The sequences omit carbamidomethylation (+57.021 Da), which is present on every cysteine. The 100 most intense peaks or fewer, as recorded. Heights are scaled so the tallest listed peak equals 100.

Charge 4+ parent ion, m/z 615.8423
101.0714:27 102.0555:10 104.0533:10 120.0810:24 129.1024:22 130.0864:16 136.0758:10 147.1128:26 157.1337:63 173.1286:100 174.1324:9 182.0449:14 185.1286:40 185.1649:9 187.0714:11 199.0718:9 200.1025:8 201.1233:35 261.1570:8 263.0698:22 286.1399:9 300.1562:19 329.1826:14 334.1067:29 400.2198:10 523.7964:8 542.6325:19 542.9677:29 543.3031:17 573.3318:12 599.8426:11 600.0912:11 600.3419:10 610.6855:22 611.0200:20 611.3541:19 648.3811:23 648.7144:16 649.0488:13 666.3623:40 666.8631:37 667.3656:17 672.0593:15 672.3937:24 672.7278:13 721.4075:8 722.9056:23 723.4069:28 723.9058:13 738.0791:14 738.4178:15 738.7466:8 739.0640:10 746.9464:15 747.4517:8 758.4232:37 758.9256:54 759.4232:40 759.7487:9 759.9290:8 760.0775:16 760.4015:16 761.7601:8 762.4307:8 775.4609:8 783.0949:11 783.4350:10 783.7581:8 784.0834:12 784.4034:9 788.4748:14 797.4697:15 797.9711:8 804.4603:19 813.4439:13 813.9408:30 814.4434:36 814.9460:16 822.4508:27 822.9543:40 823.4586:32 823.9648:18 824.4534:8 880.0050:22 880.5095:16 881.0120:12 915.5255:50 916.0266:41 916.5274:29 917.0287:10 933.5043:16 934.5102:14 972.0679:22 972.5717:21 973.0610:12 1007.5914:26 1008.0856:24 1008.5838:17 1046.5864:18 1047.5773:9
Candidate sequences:
* LADM[+15.9949]ALALESARLLTWRAAMLK	90%
Mods: oxidation on M4 | Molecular formula: C109H186N30O30S2 | Precursor error: +0.3 ppm | Matched intensity: 38% | Source protein: Short-chain specific acyl-CoA dehydrogenase, mitochondrial (ACADS, P16219) | Neutral mass: 2459.340 Da
Ions assigned: 147.1128 y1+ +K | 880.0050 y15++ | 915.5255 y16++ +A | 610.6855 y16+++ | 972.0679 y17++ +L | 648.3811 y17+++ | 1007.5914 y18++ +A | 672.0593 y18+++ | 783.0949 y21+++ +ADM[+15.9949] | 185.1286 b2+ +LA | 300.1562 b3+ +D | 129.1024 y1-H2O+ | 130.0864 y1-NH3+ | 157.1337 a2+ | 599.8426 precursor-CH4SO++++ | 334.1067 internal-ADM[+15.9949] | 102.0555 Imm-E | 104.0533 Imm-M | 600.0912 precursor-CH4SO++++ isotope | 600.3419 precursor-CH4SO++++ 2nd isotope | 611.0200 y16+++ isotope | 611.3541 y16+++ 2nd isotope | 648.7144 y17+++ isotope | 649.0488 y17+++ 2nd isotope | 672.3937 y18+++ isotope | 672.7278 y18+++ 2nd isotope | 783.4350 y21+++ isotope | 880.5095 y15++ isotope | 881.0120 y15++ 2nd isotope | 916.0266 y16++ isotope | 916.5274 y16++ 2nd isotope | 917.0287 y16++ 3rd isotope | 972.5717 y17++ isotope | 1008.0856 y18++ isotope | 1008.5838 y18++ 2nd isotope

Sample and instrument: Species: Homo sapiens. Recorded for this sample: method: Q Exactive, LC-MS/MS. enzyme=trypsin. Fragmentation: HCD.